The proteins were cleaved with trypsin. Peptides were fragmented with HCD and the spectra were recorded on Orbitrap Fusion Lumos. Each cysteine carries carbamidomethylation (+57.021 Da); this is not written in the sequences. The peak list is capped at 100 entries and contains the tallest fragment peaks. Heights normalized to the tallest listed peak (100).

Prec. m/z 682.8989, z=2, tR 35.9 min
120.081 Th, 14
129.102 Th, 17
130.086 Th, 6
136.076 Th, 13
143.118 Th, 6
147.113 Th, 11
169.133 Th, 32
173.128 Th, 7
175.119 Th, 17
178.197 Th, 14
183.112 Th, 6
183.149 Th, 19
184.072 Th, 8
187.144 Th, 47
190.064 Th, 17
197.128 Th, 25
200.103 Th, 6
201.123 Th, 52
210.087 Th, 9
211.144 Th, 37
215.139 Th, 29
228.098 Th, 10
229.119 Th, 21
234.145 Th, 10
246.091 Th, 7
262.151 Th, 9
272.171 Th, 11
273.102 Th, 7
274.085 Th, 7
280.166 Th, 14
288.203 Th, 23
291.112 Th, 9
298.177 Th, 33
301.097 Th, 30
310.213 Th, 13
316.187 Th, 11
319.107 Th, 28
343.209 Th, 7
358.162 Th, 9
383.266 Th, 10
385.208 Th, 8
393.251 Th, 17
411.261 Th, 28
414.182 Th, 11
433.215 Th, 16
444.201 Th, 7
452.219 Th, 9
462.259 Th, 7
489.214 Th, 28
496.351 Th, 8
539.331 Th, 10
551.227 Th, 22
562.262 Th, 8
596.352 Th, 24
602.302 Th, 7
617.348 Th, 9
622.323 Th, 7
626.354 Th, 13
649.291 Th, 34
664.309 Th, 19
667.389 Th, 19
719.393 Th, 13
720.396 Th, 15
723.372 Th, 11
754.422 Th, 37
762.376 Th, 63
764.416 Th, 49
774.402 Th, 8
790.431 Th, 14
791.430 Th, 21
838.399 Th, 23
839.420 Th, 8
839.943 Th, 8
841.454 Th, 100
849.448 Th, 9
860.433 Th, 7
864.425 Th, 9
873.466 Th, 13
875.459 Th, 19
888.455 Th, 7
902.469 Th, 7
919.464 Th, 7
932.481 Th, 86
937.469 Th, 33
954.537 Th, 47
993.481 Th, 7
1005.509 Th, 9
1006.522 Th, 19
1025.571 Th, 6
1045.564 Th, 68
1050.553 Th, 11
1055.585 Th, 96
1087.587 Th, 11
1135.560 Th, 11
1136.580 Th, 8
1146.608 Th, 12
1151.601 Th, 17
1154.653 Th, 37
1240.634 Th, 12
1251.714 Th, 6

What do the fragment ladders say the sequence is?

For precursor m/z 682.8989 and charge 2+: neutral mass 1363.783 Da.

y ions in order from the C-terminus, measured from water plus a proton (19.018):
y1 175.119: +156.101 = R
y2 272.171: +97.052 = P
y3 343.209: +71.038 = A
y5 539.331: +196.122 = a gap that could be P + V
y6 596.352: +57.021 = G
y7 667.389: +71.037 = A
y8 754.422: +87.033 = S
y9 841.454: +87.032 = S
y10 954.537: +113.083 = L/I
y11 1055.585: +101.048 = T
y12 1154.653: +99.068 = V
y13 1251.714: +97.061 = P
Beyond the last y ion, up to the whole peptide (MH+): 113.08 = L/I

b series (read from the N-terminus; start 1.007, a proton):
b2 211.144: +210.137 = a gap that could be L/I + P
b3 310.213: +99.069 = V
b4 411.261: +101.048 = T

Combined: LPVTLSSAG<196.122>APR. These steps give only the mass of each gap. Mass does not tell L from I, so L stands for either.

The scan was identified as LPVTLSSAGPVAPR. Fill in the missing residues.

196.122 Da is PV, whose residues add up to 196.121.
The whole peptide comes to 1363.782 Da, against 1363.783 measured.

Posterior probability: 0.99
Interpreted peaks:
- y9, 841.454
- y11, 1055.585
- y10, 954.537
- b2, 211.144
- y12, 1154.653
- y8, 754.422
- int PVT, 298.177
- b4, 411.261
- y6, 596.352
- a2, 183.149
- y7, 667.389
- b4-H2O, 393.251
- y1, 175.119
- int PVT-H2O, 280.166
- b3, 310.213
- y13++, 626.354
- y2, 272.171
- a4, 383.266
- y5, 539.331
- y13-H2O++, 617.348
- y3, 343.209
- y13, 1251.714